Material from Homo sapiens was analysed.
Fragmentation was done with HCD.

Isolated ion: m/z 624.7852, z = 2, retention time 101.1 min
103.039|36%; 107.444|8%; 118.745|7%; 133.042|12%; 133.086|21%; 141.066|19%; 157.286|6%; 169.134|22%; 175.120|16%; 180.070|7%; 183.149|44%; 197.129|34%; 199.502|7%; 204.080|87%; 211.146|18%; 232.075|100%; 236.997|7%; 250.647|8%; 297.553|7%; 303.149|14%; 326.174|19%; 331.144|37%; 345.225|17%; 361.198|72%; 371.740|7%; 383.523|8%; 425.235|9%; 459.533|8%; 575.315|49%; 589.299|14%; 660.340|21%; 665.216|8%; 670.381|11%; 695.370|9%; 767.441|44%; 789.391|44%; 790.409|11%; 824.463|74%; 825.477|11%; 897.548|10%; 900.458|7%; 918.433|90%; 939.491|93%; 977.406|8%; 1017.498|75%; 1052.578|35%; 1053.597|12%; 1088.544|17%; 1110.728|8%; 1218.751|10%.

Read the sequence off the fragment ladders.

The precursor's neutral mass is 1247.556 Da, given m/z 624.7852 and charge 2+.

y ladder as read from the C-terminus, with water plus a proton (19.018) as the base:
y1 175.120: +156.102 = R
y2 361.198: +186.078 = W
y(n) 660.340: +299.142 = a gap, not read here
y(n) 789.391: +129.051 = E
y(n) 918.433: +129.042 = E
y(n) 1017.498: +99.065 = V
y(n) 1088.544: +71.046 = A
Final y -> MH+: 160.02 = C(+57.02)

Stepping through the b ions from the N-terminus, beginning from a proton (1.007):
b2 232.075: +231.068 = possibly A + C(+57.02) (order not shown)
b3 331.144: +99.069 = V

These steps get as far as C[Carbamidomethyl]AVEE<299.142>WR, leaving the gaps open.

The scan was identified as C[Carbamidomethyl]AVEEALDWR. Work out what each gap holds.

Gap 299.142 -> ALD (299.148)
The whole peptide comes to 1247.560 Da, against 1247.556 measured.

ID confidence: 99%
Peak identities: 175.120 y1 +R, 361.198 y2 +W, 660.340 y5 +ALD, 789.391 y6 +E, 918.433 y7 +E, 1017.498 y8 +V, 1088.544 y9 +A, 232.075 b2 +C[Carbamidomethyl]A, 331.144 b3 +V, 133.042 a1, 204.080 a2, 303.149 a3